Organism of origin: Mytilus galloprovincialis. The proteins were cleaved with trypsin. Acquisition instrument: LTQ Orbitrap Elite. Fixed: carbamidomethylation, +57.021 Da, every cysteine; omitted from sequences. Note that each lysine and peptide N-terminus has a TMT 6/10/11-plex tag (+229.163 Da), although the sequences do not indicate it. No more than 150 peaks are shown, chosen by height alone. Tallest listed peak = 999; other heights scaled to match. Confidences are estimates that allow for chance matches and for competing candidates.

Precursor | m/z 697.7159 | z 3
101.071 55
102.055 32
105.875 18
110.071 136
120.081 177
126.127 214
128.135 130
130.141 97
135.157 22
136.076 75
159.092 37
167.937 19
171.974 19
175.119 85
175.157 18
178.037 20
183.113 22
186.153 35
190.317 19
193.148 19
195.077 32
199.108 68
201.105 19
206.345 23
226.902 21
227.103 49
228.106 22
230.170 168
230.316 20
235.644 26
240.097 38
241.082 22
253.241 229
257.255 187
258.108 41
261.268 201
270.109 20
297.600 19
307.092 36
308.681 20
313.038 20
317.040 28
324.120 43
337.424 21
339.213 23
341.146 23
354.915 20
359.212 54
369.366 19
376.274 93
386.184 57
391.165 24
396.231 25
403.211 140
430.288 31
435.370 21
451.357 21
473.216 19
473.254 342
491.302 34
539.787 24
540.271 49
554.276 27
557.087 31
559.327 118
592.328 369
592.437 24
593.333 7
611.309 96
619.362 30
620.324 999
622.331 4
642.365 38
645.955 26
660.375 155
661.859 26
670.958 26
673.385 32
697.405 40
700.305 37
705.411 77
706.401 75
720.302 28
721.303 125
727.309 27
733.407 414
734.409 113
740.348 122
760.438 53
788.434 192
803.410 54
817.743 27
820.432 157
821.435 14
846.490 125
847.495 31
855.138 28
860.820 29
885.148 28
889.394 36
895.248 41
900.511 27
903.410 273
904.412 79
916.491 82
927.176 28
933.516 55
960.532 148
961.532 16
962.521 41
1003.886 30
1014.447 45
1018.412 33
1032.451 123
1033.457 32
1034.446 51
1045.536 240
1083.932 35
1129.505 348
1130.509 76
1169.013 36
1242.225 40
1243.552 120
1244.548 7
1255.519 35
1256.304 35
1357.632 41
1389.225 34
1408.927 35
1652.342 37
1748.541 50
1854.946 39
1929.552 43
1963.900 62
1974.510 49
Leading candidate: LSETQQELLNSQDK [very strong]
Modified residues: only the fixed ones
Bonds covered: 12 of 13
Precursor neutral mass: 2090.126 Da
Labelled peaks: 101.071 -> immonium Q | 102.055 -> immonium E | 126.127 -> reporter ion | 128.135 -> reporter ion | 130.141 -> reporter ion | 230.170 -> whole tag | 376.274 -> y1 | 430.288 -> b2 | 491.302 -> y2 | 559.327 -> b3 | 619.362 -> y3 | 642.365 -> b4-H2O | 660.375 -> b4 | 706.401 -> y4 | 760.438 -> a5 | 788.434 -> b5 | 803.410 -> y5-NH3 | 820.432 -> y5 | 821.435 -> y5 M+1 | 916.491 -> b6 | 933.516 -> y6 | 1045.536 -> b7